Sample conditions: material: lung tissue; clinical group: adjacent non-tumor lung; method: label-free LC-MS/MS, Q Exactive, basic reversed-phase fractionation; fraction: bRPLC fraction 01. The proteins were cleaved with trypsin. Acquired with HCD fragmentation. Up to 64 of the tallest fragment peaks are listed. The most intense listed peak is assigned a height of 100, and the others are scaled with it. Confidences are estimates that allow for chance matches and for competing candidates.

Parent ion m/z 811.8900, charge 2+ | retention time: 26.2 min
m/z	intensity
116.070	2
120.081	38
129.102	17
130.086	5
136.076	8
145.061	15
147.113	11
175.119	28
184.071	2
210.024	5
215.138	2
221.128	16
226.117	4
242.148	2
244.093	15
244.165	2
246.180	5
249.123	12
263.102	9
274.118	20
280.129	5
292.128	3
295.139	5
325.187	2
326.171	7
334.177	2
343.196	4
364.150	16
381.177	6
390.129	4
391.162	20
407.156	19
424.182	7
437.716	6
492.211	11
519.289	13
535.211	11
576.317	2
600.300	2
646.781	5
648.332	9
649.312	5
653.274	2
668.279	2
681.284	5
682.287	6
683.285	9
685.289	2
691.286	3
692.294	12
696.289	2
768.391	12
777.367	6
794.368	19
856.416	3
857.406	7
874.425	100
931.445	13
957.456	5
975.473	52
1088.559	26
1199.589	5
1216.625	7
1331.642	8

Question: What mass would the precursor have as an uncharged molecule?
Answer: 1621.765 Da, from (m/z − 1.00728) × 2.

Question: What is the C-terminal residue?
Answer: That is arginine (R).

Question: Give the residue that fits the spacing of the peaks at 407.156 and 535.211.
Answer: Gap of 128.055 observed, consistent with residue mass 128.059 for glutamine (Q).

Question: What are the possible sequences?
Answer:
- (carb)-TFDQLTPEESKER (confidence 99%)

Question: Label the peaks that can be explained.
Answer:
* 120.081 = imm(F)
* 145.061 = b1
* 175.119 = y1
* 215.138 = internal LT
* 242.148 = internal QL
* 244.093 = internal DQ
* 263.102 = internal FD
* 274.118 = b2-H2O
* 292.128 = b2
* 325.187 = internal QLT-H2O
* 343.196 = internal QLT
* 391.162 = internal FDQ
* 407.156 = b3
* 437.716 = y7^2
* 519.289 = y4
* 535.211 = b4
* 600.300 = y10-NH3^2
* 648.332 = y5
* 777.367 = y6
* 856.416 = y7-H2O
* 857.406 = y7-NH3
* 874.425 = y7
* 957.456 = y8-H2O
* 975.473 = y8
* 1088.559 = y9
* 1199.589 = y10-NH3
* 1216.625 = y10
* 1331.642 = y11

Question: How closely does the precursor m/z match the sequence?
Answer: The error is +4.4 ppm, given a calculated m/z of 811.8865.